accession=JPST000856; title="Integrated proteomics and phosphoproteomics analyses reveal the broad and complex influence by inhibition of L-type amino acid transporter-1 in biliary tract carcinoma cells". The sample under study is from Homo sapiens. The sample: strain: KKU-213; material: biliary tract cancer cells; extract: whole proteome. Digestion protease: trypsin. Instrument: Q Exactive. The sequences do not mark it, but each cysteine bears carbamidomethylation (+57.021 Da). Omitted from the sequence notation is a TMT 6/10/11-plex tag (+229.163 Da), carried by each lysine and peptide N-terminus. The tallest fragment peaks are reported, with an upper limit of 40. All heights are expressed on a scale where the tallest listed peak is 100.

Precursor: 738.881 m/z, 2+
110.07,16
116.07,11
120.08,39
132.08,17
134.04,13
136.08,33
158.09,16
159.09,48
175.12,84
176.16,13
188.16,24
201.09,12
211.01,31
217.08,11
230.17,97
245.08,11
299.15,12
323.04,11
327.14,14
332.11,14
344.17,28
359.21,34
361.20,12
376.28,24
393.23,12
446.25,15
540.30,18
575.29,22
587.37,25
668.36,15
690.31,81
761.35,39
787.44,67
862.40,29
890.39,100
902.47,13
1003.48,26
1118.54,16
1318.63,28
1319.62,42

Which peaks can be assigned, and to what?
y1-NH3 158.09
immonium W 159.09
y1 175.12
internal AE 201.09
internal SE 217.08
intact tag 230.17
internal ED 245.08
internal SED 332.11
y2-NH3 344.17
b1 359.21
y2 361.20
b2 446.25
b3 575.29
y4 587.37
b4 690.31
b5 761.35
y6 787.44
a6 862.40
b6 890.39
y7 902.47
b7 1003.48
y9 1118.54

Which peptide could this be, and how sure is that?
ESEDAELLWR
Match confidence: 99%

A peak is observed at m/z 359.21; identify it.
The ion at m/z 359.21 is b1, corresponding to the first residue (E), charge 1+.